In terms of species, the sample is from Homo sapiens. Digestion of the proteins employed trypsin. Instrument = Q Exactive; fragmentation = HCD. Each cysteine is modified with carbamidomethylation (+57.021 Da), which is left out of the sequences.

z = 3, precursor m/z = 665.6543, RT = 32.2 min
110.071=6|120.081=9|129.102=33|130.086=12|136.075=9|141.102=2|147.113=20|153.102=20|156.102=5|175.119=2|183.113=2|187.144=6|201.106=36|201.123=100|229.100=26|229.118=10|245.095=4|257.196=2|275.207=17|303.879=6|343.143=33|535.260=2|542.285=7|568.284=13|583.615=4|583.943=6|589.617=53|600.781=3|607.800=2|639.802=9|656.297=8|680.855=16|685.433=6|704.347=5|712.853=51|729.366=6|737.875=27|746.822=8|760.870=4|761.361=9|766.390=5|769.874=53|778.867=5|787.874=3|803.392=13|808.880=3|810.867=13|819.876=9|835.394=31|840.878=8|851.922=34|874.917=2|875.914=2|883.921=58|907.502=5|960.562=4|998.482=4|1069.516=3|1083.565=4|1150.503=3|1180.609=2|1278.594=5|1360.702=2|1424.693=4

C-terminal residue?
K = lysine.

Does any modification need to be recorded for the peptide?
Yes, it is modified: oxidation on M7.

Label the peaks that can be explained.
129.102 y1-H2O, 130.086 y1-NH3, 136.075 immonium Y, 147.113 y1, 201.106 PM-CO internal, 201.123 a2, 229.100 PM internal, 229.118 b2, 245.095 PM(ox) internal, 257.196 y2-H2O, 275.207 y2, 343.143 PMN internal, 589.617 y14³⁺, 680.855 y11-CH4SO²⁺, 704.347 y11-NH3²⁺, 712.853 y11²⁺, 737.875 y12-CH4SO²⁺, 760.870 y12-H2O²⁺, 761.361 y12-NH3²⁺, 769.874 y12²⁺, 803.392 y13-CH4SO²⁺, 835.394 y13²⁺, 851.922 y14-CH4SO²⁺, 874.917 y14-H2O²⁺, 883.921 y14²⁺, 907.502 y7, 1180.609 y9, 1360.702 y11-CH4SO, 1424.693 y11

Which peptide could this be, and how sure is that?
DIPMNPM(ox)CIYRSPEKK
Reliability: 0.99